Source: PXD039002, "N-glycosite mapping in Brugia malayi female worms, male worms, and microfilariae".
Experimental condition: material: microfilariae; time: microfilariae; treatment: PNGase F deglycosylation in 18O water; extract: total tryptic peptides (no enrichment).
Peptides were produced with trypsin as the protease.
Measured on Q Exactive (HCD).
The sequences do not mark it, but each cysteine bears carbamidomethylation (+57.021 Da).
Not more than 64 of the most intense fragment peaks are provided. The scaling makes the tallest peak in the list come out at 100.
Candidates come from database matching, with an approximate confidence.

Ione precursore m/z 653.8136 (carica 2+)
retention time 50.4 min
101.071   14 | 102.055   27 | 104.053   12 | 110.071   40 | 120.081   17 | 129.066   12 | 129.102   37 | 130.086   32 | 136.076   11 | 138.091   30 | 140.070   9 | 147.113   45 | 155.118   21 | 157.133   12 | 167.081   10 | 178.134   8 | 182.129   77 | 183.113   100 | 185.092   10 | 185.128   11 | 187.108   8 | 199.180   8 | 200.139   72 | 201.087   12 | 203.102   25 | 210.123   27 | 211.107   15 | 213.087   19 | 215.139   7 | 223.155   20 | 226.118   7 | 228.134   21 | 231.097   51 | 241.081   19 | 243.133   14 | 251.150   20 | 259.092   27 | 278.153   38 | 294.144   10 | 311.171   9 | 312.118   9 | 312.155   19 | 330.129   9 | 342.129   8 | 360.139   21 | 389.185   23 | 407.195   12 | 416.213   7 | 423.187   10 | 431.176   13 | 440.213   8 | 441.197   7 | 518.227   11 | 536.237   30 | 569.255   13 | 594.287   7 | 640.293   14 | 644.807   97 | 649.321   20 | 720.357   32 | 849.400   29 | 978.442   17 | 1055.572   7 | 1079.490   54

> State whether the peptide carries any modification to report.
No modification to report.

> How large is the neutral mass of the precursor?
In daltons, 1305.613, from (m/z − 1.00728) × 2.

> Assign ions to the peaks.
147.113 → y1 +K
278.153 → y2 +M
407.195 → y3 +E
536.237 → y4 +E
649.321 → y5 +I
720.357 → y6 +A
849.400 → y7 +E
978.442 → y8 +E
1079.490 → y9 +T
228.134 → b2 +QV
129.102 → y1-H2O
130.086 → y1-NH3
389.185 → y3-H2O
518.227 → y4-H2O
210.123 → b2-H2O
211.107 → b2-NH3
311.171 → b3-H2O
312.155 → b3-NH3
440.213 → b4-H2O
441.197 → b4-NH3
569.255 → b5-H2O
640.293 → b6-H2O
101.071 → a1
200.139 → a2
644.807 → precursor-H2O++
157.133 → int. AI-CO
185.128 → int. AI
201.087 → int. EA
203.102 → int. TE-CO
213.087 → int. TE-H2O
215.139 → int. IE-CO
231.097 → int. TE
241.081 → int. EE-H2O
243.133 → int. IE
259.092 → int. EE
312.118 → int. EEA-H2O
330.129 → int. EEA
342.129 → int. TEE-H2O
360.139 → int. TEE
431.176 → int. TEEA
102.055 → imm E
104.053 → imm M

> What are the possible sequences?
- QVTEEAIEEMK (confidence 0.99)

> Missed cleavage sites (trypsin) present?
The peptide contains none.

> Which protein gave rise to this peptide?
Adenylosuccinate lyase (bma-adsl-1, A0A0I9N4H5), residues 56 to 66.